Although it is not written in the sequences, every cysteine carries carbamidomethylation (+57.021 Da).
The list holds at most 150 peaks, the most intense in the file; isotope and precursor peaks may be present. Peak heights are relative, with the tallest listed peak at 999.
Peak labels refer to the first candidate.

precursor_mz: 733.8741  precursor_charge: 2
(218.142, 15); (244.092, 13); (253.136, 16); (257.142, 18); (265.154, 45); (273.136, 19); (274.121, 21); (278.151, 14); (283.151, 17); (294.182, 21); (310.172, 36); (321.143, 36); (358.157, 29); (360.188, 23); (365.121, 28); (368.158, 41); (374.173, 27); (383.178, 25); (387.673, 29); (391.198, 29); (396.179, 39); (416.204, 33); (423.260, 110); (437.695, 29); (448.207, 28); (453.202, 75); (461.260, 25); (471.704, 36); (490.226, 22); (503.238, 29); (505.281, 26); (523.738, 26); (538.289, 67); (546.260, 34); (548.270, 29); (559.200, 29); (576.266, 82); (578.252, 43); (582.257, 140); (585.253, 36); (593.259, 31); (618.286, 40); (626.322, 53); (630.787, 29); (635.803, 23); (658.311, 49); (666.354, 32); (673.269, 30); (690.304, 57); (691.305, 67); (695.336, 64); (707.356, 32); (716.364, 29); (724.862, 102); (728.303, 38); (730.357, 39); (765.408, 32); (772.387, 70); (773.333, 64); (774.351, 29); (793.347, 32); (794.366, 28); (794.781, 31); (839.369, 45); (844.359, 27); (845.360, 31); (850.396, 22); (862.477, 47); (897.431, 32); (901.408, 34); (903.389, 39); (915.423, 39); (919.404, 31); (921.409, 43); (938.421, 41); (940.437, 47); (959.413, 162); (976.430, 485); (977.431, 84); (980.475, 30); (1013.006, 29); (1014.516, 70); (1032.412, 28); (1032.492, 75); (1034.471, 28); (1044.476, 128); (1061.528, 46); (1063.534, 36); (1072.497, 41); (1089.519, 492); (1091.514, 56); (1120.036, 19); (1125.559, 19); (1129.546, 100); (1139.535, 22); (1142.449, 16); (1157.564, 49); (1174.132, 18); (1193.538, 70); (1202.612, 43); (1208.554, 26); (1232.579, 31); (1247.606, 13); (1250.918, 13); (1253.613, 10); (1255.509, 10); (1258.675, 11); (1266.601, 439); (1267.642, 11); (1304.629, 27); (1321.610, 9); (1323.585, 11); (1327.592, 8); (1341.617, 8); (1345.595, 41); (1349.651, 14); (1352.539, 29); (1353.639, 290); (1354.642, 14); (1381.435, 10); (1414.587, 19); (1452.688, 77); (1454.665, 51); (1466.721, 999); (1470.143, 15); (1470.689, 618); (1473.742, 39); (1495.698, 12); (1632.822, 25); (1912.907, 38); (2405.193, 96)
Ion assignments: 265.154: y2 +FV, 448.207: b3 +HYF, 576.266: b4 +Q, 690.304: b5 +N, 396.179: b6 2+ +T, 919.404: b7 +Q, 976.430: b8 +G, 1089.519: b9 +L, 1202.612: b10 +I, 1349.651: b11 +F, 673.269: b5-NH3, 773.333: b6-H2O, 387.673: b6-NH3 2+, 901.408: b7-H2O, 959.413: b8-NH3, 1072.497: b9-NH3, 273.136: a2, 1061.528: a9, 724.862: precursor-H2O 2+, 977.431: b8 isotope
Proposed peptide: HYFQNTQGLIFV (0.99)
PTMs: none
Error: -1.2 ppm
Explained intensity: 24%
Backbone bonds with an ion: 9 of 11
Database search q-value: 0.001
Observed mass: 1465.734 Da
Stretches of unproven order: H1-F3

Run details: The biological material was derived from Mus musculus. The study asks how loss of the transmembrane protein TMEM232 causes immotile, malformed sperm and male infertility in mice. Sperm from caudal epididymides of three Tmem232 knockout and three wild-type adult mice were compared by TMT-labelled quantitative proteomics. Experimental condition: material: sperm from caudal epididymis; time: 8 weeks old; multiplexed genotypes: Tmem232 knockout and wild type. Digestion: trypsin. Tandem mass spectra were obtained on timsTOF Pro. Peaks come from MaxQuant's processed lists, in which most multiply charged fragments are given as 1+.